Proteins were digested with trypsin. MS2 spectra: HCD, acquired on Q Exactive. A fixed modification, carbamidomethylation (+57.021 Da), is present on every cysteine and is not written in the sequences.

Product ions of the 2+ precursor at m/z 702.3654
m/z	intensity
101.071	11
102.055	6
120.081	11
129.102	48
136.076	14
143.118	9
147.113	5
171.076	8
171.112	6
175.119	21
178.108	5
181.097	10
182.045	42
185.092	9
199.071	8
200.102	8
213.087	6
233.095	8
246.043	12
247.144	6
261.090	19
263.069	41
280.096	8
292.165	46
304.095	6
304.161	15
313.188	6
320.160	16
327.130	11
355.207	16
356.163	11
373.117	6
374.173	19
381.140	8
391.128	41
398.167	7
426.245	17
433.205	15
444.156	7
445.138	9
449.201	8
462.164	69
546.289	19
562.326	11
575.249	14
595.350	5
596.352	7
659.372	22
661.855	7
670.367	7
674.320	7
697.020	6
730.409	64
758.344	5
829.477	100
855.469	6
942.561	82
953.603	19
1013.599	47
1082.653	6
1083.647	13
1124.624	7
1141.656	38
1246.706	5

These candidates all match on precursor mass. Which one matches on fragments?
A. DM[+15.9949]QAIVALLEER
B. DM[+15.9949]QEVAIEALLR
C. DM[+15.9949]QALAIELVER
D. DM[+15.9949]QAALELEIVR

Selected: A, DM[+15.9949]QAIVALLEER. Counting the matched b and y ions gives 15 for A, 5 for B, 10 for C and 7 for D.

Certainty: 99%
Fragment assignments:
mz,ion
101.071,Imm-Q
102.055,Imm-E
143.118,internal-VA-28
171.112,internal-VA
175.119,y1
199.071,b2-64
200.102,internal-QA
263.069,b2
304.161,y2
313.188,internal-QAI
327.130,b3-64
373.117,b3-18
391.128,b3
398.167,b4-64
433.205,y3
444.156,b4-18
445.138,b4-17
462.164,b4
546.289,y4
562.326,y10-18^2
575.249,b5
659.372,y5
670.367,parent-64^2
674.320,b6
730.409,y6
829.477,y7
942.561,y8
1013.599,y9
1124.624,y10-17
1141.656,y10